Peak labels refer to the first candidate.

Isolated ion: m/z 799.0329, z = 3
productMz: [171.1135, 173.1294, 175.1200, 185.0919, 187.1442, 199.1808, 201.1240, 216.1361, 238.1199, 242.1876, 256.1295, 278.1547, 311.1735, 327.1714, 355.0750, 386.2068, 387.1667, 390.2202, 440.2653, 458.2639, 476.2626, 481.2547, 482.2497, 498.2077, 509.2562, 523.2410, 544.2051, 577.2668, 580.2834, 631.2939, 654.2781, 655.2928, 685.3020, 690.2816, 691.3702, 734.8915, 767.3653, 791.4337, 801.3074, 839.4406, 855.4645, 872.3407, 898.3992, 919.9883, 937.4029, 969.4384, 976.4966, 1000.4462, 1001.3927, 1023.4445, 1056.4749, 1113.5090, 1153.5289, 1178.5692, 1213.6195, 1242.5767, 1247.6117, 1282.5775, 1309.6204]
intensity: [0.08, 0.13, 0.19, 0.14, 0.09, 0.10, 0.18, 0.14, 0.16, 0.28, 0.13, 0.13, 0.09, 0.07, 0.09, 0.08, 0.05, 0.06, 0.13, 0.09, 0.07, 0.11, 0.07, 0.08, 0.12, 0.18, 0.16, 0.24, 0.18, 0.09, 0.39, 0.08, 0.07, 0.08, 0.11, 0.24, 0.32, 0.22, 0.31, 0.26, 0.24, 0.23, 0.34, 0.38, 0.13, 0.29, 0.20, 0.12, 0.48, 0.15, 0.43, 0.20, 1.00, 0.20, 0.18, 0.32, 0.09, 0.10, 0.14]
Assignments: 278.1547: y2 +MK; 523.2410: y4 +NM; 654.2781: y5 +M; 767.3653: y6 +L; 898.3992: y7 +M; 969.4384: y8 +A; 1056.4749: y9 +S; 1153.5289: y10 +P; 577.2668: y10++; 1282.5775: y11 +E; 242.1876: b2 +IK; 1113.5090: b10; 1242.5767: b11 +E; 327.1714: b6-NH3++; 1178.5692: b11-CH4SO; 238.1199: int(PSA-H2O); 256.1295: int(PSA); 631.2939: int(PSAMLM)
Candidate sequences:
1. IKPPSM(ox)DEQAEPSAMLMNMMK, firm
Modifications: oxidation on M6
Chemical formula: C99H167N25O33S5
Calculated mass: 2394.0762 Da
Intensity explained: 44%
Bond coverage: 10 of 20
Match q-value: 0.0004
From protein: Calcyclin-binding protein (PF3D7_1238100, Q8I542)
Neutral mass: 2394.077 Da
Order taken from the database: I1-K2, P3-A10, N18-M19, M20-K21

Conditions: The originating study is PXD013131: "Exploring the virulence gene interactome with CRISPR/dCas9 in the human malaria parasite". This one is from Plasmodium falciparum 3D7. The sample: strain: 3D7. Enzyme used for proteolysis: trypsin. Spectra were recorded on Q Exactive HF-X using HCD fragmentation.